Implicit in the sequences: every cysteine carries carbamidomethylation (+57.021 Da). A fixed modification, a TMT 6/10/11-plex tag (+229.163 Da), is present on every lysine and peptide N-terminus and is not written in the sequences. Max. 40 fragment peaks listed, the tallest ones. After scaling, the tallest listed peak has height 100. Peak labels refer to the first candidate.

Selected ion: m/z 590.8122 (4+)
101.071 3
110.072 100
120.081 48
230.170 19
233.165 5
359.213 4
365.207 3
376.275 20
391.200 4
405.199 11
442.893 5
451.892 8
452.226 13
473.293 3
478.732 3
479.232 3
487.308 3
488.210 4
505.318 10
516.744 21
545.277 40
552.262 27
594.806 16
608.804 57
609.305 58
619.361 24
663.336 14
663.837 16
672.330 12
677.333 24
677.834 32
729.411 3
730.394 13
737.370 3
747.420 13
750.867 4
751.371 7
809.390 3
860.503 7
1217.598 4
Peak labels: 376.275 [y1 +K], 505.318 [y2 +E], 619.361 [y3 +N], 747.420 [y4 +Q], 860.503 [y5 +L], 359.213 [b1 +E], 545.277 [b3 +AD], 516.744 [b7 2+], 552.262 [b8 2+ +A], 608.804 [b9 2+ +I], 677.333 [b10 2+ +H], 451.892 [b10 3+], 750.867 [b11 2+ +F], 487.308 [y2-H2O], 729.411 [y4-H2O], 730.394 [y4-NH3], 365.207 [y4-H2O 2+], 488.210 [int(DSRE)], 101.071 [immonium Q], 110.072 [immonium H], 120.081 [immonium F], 230.170 [intact tag], 452.226 [b10 3+ 13C], 609.305 [b9 2+ 13C], 677.834 [b10 2+ 13C]
Peptide call: EADSREDAIHFLQNEK
Conf.: 0.99
Molecular formula: C96[13C]8H164N26[15N]2O34; Calculated mass: 2359.2174 Da; Precursor mass error: +1.0 ppm; Cleavages seen: 11 of 15; Source protein: Golgin A3 (Golga3, D3ZLD5); Location: 756-771; Organism: Rattus norvegicus; Measured neutral mass: 2359.220 Da; Order not fixed by the main ion series: A2-D3, S4-D7

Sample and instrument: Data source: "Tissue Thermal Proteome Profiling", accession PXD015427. The biological source of the sample is Rattus norvegicus. Digestion of the proteins employed trypsin. MS/MS on Q Exactive, fragmentation by HCD.